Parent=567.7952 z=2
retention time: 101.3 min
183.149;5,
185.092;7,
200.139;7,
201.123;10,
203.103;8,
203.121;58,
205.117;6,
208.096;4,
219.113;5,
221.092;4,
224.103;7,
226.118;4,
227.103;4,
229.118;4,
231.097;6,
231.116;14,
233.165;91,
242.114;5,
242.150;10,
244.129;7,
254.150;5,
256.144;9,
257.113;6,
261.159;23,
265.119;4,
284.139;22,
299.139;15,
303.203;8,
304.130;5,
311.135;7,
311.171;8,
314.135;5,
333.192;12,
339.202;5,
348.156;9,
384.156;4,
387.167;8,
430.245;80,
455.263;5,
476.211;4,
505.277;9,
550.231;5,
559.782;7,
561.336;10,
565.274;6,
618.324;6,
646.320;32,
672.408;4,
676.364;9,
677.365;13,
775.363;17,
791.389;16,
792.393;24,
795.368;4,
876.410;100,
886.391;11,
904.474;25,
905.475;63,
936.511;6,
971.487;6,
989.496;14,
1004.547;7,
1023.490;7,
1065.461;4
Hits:
1. MVLDDSLVSR (highly likely, 90%)
Modified residues: none
Elemental formula: C47H83N13O17S
Precursor mass error: +0.7 ppm
Share of listed intensity explained: 14%
Residues whose order the peaks leave open: M1-V2, S6-R10
Assignments: a2 at 203.121 | b2 at 231.116 | y5 at 561.336 | y6 at 676.364 | y7 at 791.389 | y8 at 904.474
Likely interfering peptide: FLTESEPWK (2+, m/z 568.78): b2 at 261.159 | y2 at 333.192 | y3 at 430.245 | y5 at 646.320 | y6 at 775.363 | y7 at 876.410 | y8 at 989.496

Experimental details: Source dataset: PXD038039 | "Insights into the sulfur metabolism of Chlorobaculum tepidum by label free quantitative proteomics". The sample was obtained from Chlorobaculum tepidum TLS. Experimental condition: material: whole cell lysate; time: 40 hours post incubation. Proteolytic enzyme: trypsin. Dissociation method: HCD.